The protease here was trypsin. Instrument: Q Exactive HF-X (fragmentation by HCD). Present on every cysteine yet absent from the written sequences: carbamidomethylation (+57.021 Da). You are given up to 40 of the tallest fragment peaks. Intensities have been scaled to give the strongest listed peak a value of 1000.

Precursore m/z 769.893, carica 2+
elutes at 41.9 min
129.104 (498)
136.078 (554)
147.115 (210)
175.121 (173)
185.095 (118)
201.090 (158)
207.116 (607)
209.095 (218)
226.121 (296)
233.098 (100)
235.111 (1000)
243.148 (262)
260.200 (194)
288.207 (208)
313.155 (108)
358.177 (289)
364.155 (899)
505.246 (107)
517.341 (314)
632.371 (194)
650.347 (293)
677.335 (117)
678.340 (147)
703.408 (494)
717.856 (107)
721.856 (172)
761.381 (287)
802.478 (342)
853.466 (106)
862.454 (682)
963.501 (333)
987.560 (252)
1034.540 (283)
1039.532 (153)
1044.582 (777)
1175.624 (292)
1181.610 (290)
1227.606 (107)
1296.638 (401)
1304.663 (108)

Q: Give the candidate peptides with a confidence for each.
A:
#1 NKDFATPEVNFTR [confident, 99%]

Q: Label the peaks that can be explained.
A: y1 = 175.121; b2-17 = 226.121; b2 = 243.148; b3 = 358.177; b4 = 505.246; b6 = 677.335; precursor-17^2+ = 761.381; y7 = 862.454; y8 = 963.501; y9 = 1034.540; y10 = 1181.610; y11 = 1296.638

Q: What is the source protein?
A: Uncharacterized protein (RAK27_13545, A0AAW9K8W5, Carnobacterium maltaromaticum), residues 311 to 323.

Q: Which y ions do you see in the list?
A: y1, y7, y8, y9, y10 and y11.

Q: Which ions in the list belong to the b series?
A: b2, b3, b4 and b6.

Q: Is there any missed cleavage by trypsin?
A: Yes, 1: after K2.